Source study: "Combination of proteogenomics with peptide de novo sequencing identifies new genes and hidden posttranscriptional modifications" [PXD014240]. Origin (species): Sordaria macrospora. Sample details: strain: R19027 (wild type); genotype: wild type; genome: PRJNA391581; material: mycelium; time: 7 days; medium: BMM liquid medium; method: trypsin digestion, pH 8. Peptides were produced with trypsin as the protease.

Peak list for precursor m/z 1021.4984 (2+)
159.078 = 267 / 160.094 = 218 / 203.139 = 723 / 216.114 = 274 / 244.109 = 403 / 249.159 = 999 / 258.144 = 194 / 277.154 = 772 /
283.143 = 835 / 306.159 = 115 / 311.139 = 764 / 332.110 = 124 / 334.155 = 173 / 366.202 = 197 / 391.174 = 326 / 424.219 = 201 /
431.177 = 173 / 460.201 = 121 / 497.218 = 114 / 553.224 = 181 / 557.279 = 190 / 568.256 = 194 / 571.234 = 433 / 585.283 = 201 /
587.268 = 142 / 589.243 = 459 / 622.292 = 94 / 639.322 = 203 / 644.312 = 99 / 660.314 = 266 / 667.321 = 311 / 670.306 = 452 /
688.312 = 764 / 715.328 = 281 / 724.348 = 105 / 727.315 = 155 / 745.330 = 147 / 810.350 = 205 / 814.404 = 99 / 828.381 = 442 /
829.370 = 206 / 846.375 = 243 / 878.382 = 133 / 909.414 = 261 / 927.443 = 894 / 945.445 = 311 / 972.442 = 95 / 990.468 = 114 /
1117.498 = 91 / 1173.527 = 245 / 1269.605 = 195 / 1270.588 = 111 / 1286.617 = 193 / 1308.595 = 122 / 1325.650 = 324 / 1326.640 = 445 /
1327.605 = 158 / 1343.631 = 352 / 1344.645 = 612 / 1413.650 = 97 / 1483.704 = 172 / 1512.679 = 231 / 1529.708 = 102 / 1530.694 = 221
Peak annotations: b2 at 159.08 | y2 at 203.14 | internal-GW-CO at 216.11 | internal-GW at 244.11 | internal-YL-CO at 249.16 | b3 at 258.14 | internal-YL at 277.15 | internal-FY-CO at 283.14 | internal-WF-CO at 306.16 | internal-FY at 311.14 | internal-WF at 334.16 | y3 at 366.20 | internal-GWF at 391.17 | internal-FYL at 424.22 | internal-VSDE at 431.18 | b5 at 460.20 | internal-WFY at 497.22 | b6-H2O at 571.23 | b6 at 589.24 | a7 at 660.31 | b7-H2O at 670.31 | b7 at 688.31 | b8-H2O at 727.32 | b8 at 745.33 | b9-H2O at 828.38 | b9 at 846.38 | b10-H2O at 927.44 | b10 at 945.45 | b13 at 1173.53 | b14-NH3 at 1269.61 | b14 at 1286.62 | b15-H2O at 1325.65 | b15 at 1343.63 | b16-NH3 at 1512.68 | b16 at 1529.71
ID: TGVSDEVGTVGNGLGWFYLA
Estimated confidence: 99%
Other candidates: none in contention
Modified residues: none; Monoisotopic mass: 2040.9793 Da; Intensity explained: 70%; Cleavages seen: 14 of 19; Source protein: Glycosyl transferase family 1 domain-containing protein (SMACR_05699, A0A8S8ZNX9); Organism: Sordaria macrospora; Order not fixed by the main ion series: T1-G2, S4-D5, G11-G13, L19-A20